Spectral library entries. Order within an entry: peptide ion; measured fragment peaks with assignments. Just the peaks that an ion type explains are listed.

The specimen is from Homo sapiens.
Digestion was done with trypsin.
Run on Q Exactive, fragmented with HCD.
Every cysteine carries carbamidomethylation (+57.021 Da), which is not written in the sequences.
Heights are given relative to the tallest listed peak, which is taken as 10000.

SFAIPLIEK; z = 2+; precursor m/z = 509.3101
```text
84.0449[782] immonium E-H2O
84.0820[918] immonium K-NH3
86.0974[10000] immonium L/I
120.0821[5679] immonium F
129.1042[1205] y1-H2O
147.1149[1255] y1
207.1152[9678] a2
211.1475[1816] int IP
215.1420[881] int IE-CO
235.1104[4517] b2
243.1371[1083] int IE
276.1609[723] y2
306.1490[2937] b3
324.2305[870] int IPL
389.2450[1096] y3
453.2754[992] int PLIE
599.3845[5737] y5
783.5051[2366] y7
```
Confidence in the match: 0.98

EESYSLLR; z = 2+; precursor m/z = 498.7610
```text
84.0454[1461] immonium E-H2O
86.0974[10000] immonium L/I
102.0562[1543] a1
136.0774[4116] immonium Y
175.1211[1729] y1
201.1265[800] int SL
231.1008[1334] a2
241.0848[736] b2-H2O
288.2102[728] y2
401.2927[699] y3
488.3244[3054] y4
651.3937[883] y5
738.4224[1912] y6
```
Confidence in the match: 0.99

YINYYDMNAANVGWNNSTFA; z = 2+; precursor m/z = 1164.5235
```text
237.1254[5156] y2
249.1643[4070] a2
277.1600[3155] b2
391.2009[10000] b3
554.2661[4174] b4
717.3270[3093] b5
832.3547[2148] b6
839.3817[2127] y7
879.3757[3119] y8-NH3
995.4597[2327] y9
1109.5229[2207] y10
1415.6140[2072] b12-NH3
1432.6201[3594] b12
```
Confidence in the match: 0.99

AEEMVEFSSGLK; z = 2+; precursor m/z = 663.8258
```text
102.0562[2353] immonium E
120.0822[1706] immonium F
129.1041[1511] y1-H2O
143.1195[1175] int GL-CO
147.1149[2523] y1
171.1151[1051] int GL
173.0941[6842] a2
201.0893[10000] b2
229.1202[3072] int VE
233.0983[1093] int EM-CO
261.0944[1006] int EM
317.2227[1094] y3
330.1327[5912] b3
404.2554[1446] y4
461.1749[1285] b4
491.2882[2156] y5
638.3561[3984] y6
749.3932[1389] y7-H2O
767.4003[7044] y7
866.4733[6570] y8
997.5096[4004] y9
1126.5642[3378] y10
```
Confidence in the match: 0.99

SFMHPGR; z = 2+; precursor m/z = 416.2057
```text
60.0454[1495] a1
70.0661[4540] immonium P
104.0541[3972] immonium M
110.0727[6542] immonium H
120.0822[6586] immonium F
175.1213[6961] y1
207.1152[10000] a2
233.6330[3081] y4^2
235.1106[4013] b2
269.1086[1412] int MH
299.1506[1579] y5^2
312.1687[1171] y3-NH3
329.1972[9537] y3
466.2568[4524] y4
597.3004[4572] y5
```
Confidence in the match: 0.90

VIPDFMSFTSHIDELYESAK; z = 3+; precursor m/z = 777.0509
```text
185.0945[2664] int PD-CO
185.1665[10000] a2
213.0891[6445] int PD
213.1604[2322] b2
218.1514[1054] y2
305.1837[2786] y3
360.1595[5264] int PDF
434.2284[1190] y4
597.2902[1761] y5
710.3787[1067] y6
770.3774[1426] y13^2
813.8991[4397] y14^2
839.4191[1624] y7
952.9476[4500] y16^2
1010.4606[3728] y17^2
1050.4647[1694] y18-NH3^2
1058.9773[5498] y18^2
1067.5253[3018] y9
1204.5883[1720] y10
1291.6339[2666] y11
1392.6694[2448] y12
1539.7301[1064] y13
1626.7535[1599] y14
```
Confidence in the match: 0.99